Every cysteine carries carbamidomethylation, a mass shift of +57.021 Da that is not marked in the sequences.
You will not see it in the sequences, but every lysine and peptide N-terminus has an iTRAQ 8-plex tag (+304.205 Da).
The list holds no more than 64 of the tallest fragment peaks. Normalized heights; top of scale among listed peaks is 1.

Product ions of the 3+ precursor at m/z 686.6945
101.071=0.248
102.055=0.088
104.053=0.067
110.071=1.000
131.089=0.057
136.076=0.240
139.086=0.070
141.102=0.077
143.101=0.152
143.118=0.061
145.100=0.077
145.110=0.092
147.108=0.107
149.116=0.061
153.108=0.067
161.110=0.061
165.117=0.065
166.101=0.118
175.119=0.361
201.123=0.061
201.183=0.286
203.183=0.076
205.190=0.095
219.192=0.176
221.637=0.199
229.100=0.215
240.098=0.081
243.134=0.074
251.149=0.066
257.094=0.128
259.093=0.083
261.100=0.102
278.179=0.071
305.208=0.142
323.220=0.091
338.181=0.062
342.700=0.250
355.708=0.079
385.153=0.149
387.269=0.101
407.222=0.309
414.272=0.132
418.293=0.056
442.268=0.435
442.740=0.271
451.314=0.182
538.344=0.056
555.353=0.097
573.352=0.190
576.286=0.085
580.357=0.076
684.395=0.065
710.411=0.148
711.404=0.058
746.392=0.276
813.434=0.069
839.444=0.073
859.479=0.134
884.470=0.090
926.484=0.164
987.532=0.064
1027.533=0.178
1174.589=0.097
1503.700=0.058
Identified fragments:
110.071  Imm-H
442.268  b1
175.119  y1
407.222  b4 2+
442.740  b5 2+
342.700  b3 2+
221.637  b1 2+
573.352  y4
1027.533  y8
926.484  y7
710.411  y5
305.208  whole tag
414.272  a1
387.269  y3
555.353  b2
1174.589  y9
884.470  b5
102.055  Imm-E
259.093  internal-EE
355.708  y5 2+
243.134  internal-LE
839.444  y6
278.179  b2 2+
813.434  b4
684.395  b3
1503.700  y12
Ranking:
1. HLEEAFTSEHWLVR - almost certain
PTMs: only the fixed ones; Precursor mass error: -1.0 ppm; Share of listed intensity explained: 53%; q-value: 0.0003; Measured neutral mass: 2057.062 Da

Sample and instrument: Enzyme used for proteolysis: trypsin. Data acquired on Q Exactive.